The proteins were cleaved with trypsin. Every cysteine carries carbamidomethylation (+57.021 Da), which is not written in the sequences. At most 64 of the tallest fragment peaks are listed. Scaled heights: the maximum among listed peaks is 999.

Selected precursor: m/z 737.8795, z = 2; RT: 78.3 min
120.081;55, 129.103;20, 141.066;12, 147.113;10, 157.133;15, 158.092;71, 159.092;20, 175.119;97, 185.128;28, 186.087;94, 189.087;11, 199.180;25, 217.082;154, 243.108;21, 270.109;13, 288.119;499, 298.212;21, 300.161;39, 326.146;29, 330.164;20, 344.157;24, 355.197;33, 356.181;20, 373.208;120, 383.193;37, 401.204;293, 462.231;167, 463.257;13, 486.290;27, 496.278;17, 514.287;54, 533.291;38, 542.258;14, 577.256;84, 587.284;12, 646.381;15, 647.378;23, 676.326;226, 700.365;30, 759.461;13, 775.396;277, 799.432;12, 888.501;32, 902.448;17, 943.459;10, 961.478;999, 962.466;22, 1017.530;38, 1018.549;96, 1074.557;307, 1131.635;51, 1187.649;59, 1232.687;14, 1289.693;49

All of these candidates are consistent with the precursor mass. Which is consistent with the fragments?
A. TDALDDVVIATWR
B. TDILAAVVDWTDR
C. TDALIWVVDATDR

C - TDALIWVVDATDR.

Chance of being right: 0.99
Annotation: y1 (175.119), y4 (462.231), y5 (577.256), y6 (676.326), y7 (775.396), y8 (961.478), y9 (1074.557), y10 (1187.649), b2 (217.082), b3 (288.119), b4 (401.204), b5 (514.287), b6 (700.365), b7 (799.432), y1-NH3 (158.092), y8-H2O (943.459), b3-H2O (270.109), b4-H2O (383.193), b5-H2O (496.278), a2 (189.087), a4 (373.208), a5 (486.290), internal AL-CO (157.133), internal AL (185.128), internal ALI (298.212), immonium W (159.092)
Further peaks fit a co-eluting peptide: NAGTIEEILASVEK, 2+, precursor 737.39. Ions: y1 (147.113), b2 (186.087), b3 (243.108), b4 (344.157), y5 (533.291), y6 (646.381), y7 (759.461), y8 (888.501)